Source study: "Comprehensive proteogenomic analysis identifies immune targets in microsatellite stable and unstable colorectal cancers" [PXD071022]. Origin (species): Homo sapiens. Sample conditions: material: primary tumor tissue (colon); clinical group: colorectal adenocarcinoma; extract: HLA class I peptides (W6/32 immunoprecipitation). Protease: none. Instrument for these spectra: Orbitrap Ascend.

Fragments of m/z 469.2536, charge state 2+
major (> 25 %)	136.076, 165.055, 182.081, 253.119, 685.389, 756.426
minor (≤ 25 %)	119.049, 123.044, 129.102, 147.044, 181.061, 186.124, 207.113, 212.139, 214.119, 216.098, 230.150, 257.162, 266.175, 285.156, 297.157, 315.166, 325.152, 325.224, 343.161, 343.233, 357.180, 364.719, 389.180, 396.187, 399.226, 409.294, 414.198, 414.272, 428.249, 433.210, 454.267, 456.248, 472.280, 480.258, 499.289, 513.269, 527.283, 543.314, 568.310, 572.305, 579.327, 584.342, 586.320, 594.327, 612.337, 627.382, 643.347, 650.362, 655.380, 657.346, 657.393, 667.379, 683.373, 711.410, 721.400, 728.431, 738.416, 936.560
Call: TKLEGGVAY 99%
Modified residues: none; Calculated monoisotopic mass: 936.4916 Da; Precursor mass error: +1.1 ppm; Cleavages seen: 6 of 8; Precursor neutral mass: 936.493 Da; Order not shown by the fragments: T1-K2
Peak assignments: y(1) = 182.081, y(2) = 253.119, b(2) = 230.150, b(3) = 343.233, b(4) = 472.280, b(6) = 586.320, b(7) = 685.389, b(8) = 756.426, b(2)-H2O = 212.139, b(3)-H2O = 325.224, b(4)-H2O = 454.267, b(6)-H2O = 568.310, b(7)-H2O = 667.379, b(8)-H2O = 738.416, a(7) = 657.393, a(8) = 728.431, int. GGV = 214.119, int. GGVA = 285.156, int. EGGV = 343.161, int. LEGG = 357.180, int. KLEG = 428.249, Imm-Y = 136.076